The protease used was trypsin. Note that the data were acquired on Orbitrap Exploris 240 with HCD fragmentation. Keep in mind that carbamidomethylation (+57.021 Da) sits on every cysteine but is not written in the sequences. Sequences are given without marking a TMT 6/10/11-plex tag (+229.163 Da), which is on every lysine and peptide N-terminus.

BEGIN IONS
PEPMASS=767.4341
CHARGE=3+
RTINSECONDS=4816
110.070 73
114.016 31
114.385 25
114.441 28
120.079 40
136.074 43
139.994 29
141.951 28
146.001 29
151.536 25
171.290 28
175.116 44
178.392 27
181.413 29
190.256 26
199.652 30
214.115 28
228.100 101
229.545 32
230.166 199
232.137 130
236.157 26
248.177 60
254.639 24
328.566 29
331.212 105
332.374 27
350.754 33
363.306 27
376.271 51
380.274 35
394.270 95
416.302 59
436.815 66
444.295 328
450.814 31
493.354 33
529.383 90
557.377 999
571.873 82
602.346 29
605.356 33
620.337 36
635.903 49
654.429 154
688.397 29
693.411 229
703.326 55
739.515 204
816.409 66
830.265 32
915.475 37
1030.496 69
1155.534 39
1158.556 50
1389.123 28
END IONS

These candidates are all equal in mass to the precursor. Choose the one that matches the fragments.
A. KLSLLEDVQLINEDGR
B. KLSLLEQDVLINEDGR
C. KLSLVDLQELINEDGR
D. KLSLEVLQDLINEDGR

Answer: B
Looking at matched b and y ions, we get 9 for A, 13 for B, 7 for C and 7 for D.

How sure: very high, 99%
Marked peaks: y1 at 175.116, intact tag at 230.166, y2 at 232.137, b2(2+) at 350.754, b3(2+) at 394.270, b4(2+) at 450.814, b6(2+) at 571.873, b7(2+) at 635.903, b8(2+) at 693.411, y6 at 703.326, y7 at 816.409, y8 at 915.475, y9 at 1030.496, y10 at 1158.556